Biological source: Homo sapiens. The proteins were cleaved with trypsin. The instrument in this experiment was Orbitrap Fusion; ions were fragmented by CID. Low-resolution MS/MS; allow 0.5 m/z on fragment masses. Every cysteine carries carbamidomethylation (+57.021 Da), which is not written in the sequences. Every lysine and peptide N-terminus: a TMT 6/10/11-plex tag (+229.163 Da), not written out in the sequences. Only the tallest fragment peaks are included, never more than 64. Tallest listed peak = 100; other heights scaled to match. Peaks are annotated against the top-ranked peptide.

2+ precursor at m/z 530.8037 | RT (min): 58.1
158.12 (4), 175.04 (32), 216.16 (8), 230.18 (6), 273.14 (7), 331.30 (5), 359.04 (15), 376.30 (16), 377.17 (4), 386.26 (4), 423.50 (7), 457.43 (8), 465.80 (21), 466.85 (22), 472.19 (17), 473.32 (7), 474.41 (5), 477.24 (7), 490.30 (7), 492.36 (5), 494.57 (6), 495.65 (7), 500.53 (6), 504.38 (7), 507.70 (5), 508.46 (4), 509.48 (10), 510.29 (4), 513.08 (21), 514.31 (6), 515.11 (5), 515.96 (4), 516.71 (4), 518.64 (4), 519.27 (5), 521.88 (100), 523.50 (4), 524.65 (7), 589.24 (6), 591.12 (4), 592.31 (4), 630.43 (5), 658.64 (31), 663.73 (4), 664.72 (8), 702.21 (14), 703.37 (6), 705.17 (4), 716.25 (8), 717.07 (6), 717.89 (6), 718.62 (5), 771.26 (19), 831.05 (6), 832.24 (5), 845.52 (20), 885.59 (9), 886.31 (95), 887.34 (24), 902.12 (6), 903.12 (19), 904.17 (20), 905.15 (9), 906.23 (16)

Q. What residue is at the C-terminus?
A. Arginine, i.e. R.

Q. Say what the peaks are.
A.
175.04,y1 +R
589.24,y5
472.19,b2 +EI
886.31,b6
771.26,a5
359.04,y3 or b1
702.21,y6 or b4
521.88,precursor-H2O^2
473.32,b2 13C
887.34,b6 13C

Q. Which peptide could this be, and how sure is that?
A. {"EIVMPSR": "90%"}

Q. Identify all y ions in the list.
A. y1 and y5.

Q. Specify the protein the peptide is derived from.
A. Myocardial zonula adherens protein (MYZAP, P0CAP1), residues 442 to 448.

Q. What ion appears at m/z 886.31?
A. Ion b6 is the peak at m/z 886.31: the first 6 residues (EIVMPS), charge 1+.

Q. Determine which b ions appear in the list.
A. b2 and b6.